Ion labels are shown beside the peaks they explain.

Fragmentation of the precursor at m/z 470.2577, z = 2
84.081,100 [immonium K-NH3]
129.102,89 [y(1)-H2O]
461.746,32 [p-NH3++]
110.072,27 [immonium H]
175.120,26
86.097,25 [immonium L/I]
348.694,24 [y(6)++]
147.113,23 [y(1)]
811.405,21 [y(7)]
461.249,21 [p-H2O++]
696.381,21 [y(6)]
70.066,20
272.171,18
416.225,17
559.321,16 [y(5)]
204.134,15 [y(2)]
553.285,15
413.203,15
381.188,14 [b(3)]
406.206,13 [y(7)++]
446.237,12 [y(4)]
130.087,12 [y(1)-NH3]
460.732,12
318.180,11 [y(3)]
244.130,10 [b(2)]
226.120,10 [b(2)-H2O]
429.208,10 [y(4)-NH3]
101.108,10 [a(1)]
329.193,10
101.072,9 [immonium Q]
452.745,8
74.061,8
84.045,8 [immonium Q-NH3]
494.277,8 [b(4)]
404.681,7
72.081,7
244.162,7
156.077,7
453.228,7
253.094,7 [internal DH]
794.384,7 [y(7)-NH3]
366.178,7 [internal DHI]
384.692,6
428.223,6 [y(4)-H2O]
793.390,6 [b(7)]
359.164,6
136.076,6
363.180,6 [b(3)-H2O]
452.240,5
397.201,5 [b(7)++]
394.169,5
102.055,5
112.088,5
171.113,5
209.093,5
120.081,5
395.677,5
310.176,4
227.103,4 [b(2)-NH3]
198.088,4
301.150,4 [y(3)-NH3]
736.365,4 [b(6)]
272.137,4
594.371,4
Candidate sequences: {"KDHIQNGK": 0.99}
Chemical formula: C39H66N14O13
Monoisotopic mass: 938.4934 Da
Bond coverage: 7 of 7
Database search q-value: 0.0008
Protein: Nucleolar RNA helicase 2 (DDX21, Q9NR30)
Measured neutral mass: 938.501 Da
Peptide ends: one end was not made by the enzyme

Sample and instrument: Species: Homo sapiens. Proteins were cut into peptides with trypsin. Instrument: Q Exactive HF (fragmentation by HCD).